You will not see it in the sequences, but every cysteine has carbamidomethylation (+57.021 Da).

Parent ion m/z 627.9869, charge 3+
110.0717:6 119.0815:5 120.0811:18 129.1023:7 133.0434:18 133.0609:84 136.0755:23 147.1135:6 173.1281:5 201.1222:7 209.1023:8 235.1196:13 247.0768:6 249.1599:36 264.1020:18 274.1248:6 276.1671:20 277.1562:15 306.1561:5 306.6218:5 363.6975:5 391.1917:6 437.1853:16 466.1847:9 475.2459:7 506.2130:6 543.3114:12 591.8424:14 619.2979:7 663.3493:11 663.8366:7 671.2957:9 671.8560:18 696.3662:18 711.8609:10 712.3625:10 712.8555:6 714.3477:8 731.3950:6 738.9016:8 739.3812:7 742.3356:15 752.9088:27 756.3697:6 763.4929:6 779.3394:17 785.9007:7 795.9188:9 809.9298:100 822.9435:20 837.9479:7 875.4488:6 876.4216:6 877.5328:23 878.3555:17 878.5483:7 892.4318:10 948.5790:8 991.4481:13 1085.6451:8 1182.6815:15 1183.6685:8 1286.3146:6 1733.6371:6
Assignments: imm. H (110.0717); imm. C(cam) (133.0434); y_1 (133.0609); imm. Y (136.0755); int VT-CO (173.1281); int VT (201.1222); int HA (209.1023); int PH (235.1196); y_2-NH3 (247.0768); a_2 (249.1599); y_2 (264.1020); b_2 (277.1562); int PHA (306.1561); b_3 (437.1853); int CPHA (466.1847); b_5 (671.2957); b_12++ (696.3662); b_6 (742.3356); b_13++ (752.9088); b_14++ (809.9298); b_15++ (875.4488)
Sequences that fit:
- YICPHAPVRPVTLNMN [0.99]
PTMs: only the fixed ones; Chemical formula: C83H132N24O22S2; Precursor error: -0.0 ppm; Share of listed intensity explained: 52%; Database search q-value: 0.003; Protein: Acyl-protein thioesterase 1 (LYPLA1, O75608); Taxon: Homo sapiens; Measured neutral mass: 1880.939 Da; Residues whose order the peaks leave open: Y1-I2, P4-H5, P7-T12

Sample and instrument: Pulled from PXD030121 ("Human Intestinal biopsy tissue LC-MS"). Taxonomy: Homo sapiens. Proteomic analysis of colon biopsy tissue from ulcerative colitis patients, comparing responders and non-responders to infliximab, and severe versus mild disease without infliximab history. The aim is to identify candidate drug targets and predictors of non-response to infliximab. Sample details: material: colon biopsy tissue; clinical group: severe ulcerative colitis; treatment: none (no infliximab history). Proteolysis was carried out with trypsin. MS instrument: Orbitrap Exploris 480 | fragmentation: HCD.